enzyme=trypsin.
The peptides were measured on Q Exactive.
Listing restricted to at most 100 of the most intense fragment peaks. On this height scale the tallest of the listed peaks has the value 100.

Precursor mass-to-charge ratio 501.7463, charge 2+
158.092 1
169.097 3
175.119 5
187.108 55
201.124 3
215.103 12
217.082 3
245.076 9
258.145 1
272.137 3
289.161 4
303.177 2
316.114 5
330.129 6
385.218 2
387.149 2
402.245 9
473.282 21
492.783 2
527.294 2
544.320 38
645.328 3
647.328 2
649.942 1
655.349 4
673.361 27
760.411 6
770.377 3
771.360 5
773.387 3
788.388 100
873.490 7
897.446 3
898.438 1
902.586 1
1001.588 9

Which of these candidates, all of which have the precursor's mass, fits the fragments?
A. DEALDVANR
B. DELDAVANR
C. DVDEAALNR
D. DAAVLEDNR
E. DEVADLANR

C fits best.

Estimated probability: 0.99
Identified fragments: 158.092 [y1-NH3+] | 175.119 [y1+] | 187.108 [a2+] | 215.103 [b2+] | 217.082 [internal-DE-CO] | 245.076 [internal-DE] | 272.137 [y2-NH3+] | 289.161 [y2+] | 316.114 [internal-DEA] | 330.129 [b3+] | 385.218 [y3-NH3+] | 387.149 [internal-DEAA] | 402.245 [y3+] | 473.282 [y4+] | 527.294 [y5-NH3+] | 544.320 [y5+] | 655.349 [y6-H2O+] | 673.361 [y6+] | 770.377 [y7-H2O+] | 771.360 [y7-NH3+] | 788.388 [y7+]